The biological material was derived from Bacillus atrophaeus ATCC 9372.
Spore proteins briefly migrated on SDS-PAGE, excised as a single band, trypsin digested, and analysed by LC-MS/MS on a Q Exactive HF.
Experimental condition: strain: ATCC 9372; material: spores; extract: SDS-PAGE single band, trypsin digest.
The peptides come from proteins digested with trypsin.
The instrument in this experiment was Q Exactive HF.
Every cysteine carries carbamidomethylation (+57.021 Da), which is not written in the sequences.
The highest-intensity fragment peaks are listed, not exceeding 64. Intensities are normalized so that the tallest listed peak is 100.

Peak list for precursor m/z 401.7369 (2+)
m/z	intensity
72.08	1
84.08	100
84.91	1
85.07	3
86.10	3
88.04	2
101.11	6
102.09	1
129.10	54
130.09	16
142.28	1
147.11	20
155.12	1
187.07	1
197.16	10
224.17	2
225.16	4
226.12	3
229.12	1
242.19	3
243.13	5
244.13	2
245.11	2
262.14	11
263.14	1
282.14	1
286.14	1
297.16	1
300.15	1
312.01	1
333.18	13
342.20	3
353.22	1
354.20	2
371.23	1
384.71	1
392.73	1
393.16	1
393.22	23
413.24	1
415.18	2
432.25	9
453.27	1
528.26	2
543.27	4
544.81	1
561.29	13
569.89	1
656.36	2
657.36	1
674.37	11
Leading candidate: KLEVADK (0.99)
Matched intensity: 91%
Cleavages seen: 6 of 6
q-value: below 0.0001
Precursor neutral mass: 801.459 Da
Stretches of unproven order: none
Identified fragments: 72.08 = immonium V, 84.08 = immonium K-NH3, 86.10 = immonium L/I, 88.04 = immonium D, 101.11 = a1, 129.10 = y1-H2O, 130.09 = y1-NH3, 147.11 = y1, 187.07 = internal AD, 224.17 = b2-H2O, 225.16 = b2-NH3, 229.12 = internal EV, 242.19 = b2, 243.13 = internal LE, 244.13 = y2-H2O, 245.11 = y2-NH3, 262.14 = y2, 282.14 = internal EVA-H2O, 286.14 = internal VAD, 300.15 = internal EVA, 333.18 = y3, 342.20 = internal LEV, 353.22 = b3-H2O, 354.20 = b3-NH3, 371.23 = b3, 392.73 = p-H2O(2+), 393.22 = p-NH3(2+), 413.24 = internal LEVA, 415.18 = internal EVAD, 432.25 = y4, 453.27 = b4-NH3, 543.27 = y5-H2O, 561.29 = y5, 656.36 = b6, 674.37 = y6